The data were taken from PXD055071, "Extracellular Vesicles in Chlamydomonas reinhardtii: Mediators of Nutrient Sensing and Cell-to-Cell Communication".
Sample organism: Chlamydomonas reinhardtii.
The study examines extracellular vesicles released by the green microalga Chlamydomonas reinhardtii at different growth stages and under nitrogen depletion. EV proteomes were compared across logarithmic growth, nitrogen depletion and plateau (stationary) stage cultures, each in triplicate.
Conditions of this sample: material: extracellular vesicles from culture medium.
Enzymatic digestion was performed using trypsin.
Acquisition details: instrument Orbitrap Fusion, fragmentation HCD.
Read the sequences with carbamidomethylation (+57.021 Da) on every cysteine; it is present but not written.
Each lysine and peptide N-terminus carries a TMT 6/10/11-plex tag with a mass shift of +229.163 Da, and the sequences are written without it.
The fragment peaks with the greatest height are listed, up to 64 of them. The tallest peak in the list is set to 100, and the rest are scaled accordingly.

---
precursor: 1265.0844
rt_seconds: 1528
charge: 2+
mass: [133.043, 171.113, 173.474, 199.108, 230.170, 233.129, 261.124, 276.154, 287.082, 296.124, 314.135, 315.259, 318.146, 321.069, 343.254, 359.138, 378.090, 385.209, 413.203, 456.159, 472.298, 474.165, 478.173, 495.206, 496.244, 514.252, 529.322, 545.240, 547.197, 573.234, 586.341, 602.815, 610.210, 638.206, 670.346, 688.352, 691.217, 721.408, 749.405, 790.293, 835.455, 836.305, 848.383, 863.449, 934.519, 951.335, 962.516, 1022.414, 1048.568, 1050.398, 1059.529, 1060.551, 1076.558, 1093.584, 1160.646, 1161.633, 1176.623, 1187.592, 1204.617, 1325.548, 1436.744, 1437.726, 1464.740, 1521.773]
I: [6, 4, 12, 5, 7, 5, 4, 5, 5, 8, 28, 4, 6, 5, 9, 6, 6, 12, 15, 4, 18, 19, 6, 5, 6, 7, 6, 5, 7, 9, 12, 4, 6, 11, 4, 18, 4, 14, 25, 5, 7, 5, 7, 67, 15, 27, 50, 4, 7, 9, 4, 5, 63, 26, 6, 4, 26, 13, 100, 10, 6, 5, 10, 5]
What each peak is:
b9 1204.617
b6 863.449
b8 1076.558
b7 962.516
internal PTD 314.135
a9 1176.623
b5 749.405
internal CPTD 474.165
y7 688.352
b2 472.298
a7 934.519
internal PTDV 413.203
a5 721.408
b9-NH3 1187.592
b4 586.341
internal PYGCC 638.206
b11 1464.740
y12 1325.548
b1 343.254
internal PTD-H2O 296.124
cleaved tag 230.170
a8 1048.568
a6 835.455
internal PTDVT 514.252
y8 848.383
internal GCC 378.090
b3 529.322
a11 1436.744
internal PYGC 478.173
internal CPT 359.138
internal PYG 318.146
immonium C(cam) 133.043
internal CC 321.069
internal PT 199.108
y3 276.154
internal PY-CO 233.129
a1 315.259
y7-H2O 670.346
b8-NH3 1059.529
internal PY 261.124
internal PT-CO 171.113
Best candidate: LEGGYNVNQPYGCCPTDVTGV, probability 0.99
Formula: C105[13C]4H166N27[15N]O37S2 | Bond coverage: 13 of 20 | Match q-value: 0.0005 | Source protein: Pherophorin domain-containing protein (CHLRE_17g705500v5, A0A2K3CP83) | Protein's organism: Chlamydomonas reinhardtii